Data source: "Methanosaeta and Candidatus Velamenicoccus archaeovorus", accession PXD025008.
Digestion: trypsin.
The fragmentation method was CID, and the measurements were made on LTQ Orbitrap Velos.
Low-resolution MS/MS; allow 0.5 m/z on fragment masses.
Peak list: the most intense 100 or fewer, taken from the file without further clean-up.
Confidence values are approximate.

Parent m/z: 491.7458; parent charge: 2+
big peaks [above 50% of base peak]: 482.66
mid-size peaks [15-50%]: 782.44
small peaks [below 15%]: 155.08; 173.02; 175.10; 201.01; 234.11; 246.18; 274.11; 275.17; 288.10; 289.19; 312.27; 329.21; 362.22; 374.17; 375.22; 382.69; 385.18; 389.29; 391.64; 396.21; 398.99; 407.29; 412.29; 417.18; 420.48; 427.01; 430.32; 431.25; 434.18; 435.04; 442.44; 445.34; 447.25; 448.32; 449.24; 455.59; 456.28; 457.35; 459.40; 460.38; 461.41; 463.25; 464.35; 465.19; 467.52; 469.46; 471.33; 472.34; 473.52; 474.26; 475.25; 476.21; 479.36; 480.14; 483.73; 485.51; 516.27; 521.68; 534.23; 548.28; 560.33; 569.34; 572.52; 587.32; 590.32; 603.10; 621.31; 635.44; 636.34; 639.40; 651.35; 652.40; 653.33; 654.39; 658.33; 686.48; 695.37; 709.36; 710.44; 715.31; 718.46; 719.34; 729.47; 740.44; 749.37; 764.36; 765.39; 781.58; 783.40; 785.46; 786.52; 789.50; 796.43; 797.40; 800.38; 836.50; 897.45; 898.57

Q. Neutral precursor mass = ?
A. Applying (m/z − 1.00728) × 2 yields 981.477 Da.

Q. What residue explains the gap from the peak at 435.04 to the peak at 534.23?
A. Peak-to-peak difference 99.19; matches valine (V), residue mass 99.07.

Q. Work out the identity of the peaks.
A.
362.22  y4
449.24  y5
548.28  y6
695.37  y7
782.44  y8
201.01  b2
435.04  b4
534.23  b5
621.31  b6
764.36  y8-H2O
417.18  b4-H2O
516.27  b5-H2O
173.02  a2
482.66  precursor-H2O 2+
783.40  y8 isotope

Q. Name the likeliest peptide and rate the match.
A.
1. AESFVSGASK - 99%

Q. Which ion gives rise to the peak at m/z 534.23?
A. The signal at m/z 534.23 corresponds to b5, namely the first 5 residues (AESFV), charge 1+.

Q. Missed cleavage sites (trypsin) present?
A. None were missed.

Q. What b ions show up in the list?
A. b2, b4, b5 and b6.